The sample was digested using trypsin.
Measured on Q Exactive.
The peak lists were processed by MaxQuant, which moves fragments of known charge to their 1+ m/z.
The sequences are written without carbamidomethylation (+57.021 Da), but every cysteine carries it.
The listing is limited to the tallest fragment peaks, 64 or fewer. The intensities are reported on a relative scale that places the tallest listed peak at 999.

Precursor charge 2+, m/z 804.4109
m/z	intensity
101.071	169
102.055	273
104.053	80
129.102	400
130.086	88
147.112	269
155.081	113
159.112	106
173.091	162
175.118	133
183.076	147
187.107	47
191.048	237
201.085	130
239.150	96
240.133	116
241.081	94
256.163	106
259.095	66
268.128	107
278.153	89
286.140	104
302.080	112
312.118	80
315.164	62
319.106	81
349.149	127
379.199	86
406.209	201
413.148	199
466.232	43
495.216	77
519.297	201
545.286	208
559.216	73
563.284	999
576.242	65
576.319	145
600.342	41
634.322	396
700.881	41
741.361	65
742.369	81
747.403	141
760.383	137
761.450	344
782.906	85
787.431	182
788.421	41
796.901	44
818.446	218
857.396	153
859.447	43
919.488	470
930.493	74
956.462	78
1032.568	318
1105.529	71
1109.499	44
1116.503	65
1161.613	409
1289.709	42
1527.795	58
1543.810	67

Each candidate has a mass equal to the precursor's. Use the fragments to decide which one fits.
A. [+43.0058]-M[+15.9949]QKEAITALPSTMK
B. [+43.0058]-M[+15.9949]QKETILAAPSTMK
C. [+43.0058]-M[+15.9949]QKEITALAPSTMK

Answer: C

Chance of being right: 0.90
Peak identities: 101.07 [imm(Q)], 102.06 [imm(E)], 104.05 [imm(M)], 129.10 [y1-H2O], 130.09 [y1-NH3], 147.11 [y1], 155.08 [internal TA-H2O], 173.09 [internal TA], 191.05 [b1], 256.16 [internal ALA], 268.13 [internal PST-H2O], 278.15 [y2], 286.14 [internal PST], 302.08 [b2-NH3], 319.11 [b2], 379.20 [y3], 466.23 [y4], 559.22 [b4-NH3], 563.28 [y5], 576.24 [b4], 634.32 [y6], 747.40 [y7], 818.45 [y8], 919.49 [y9], 1032.57 [y10], 1161.61 [y11], 1289.71 [y12]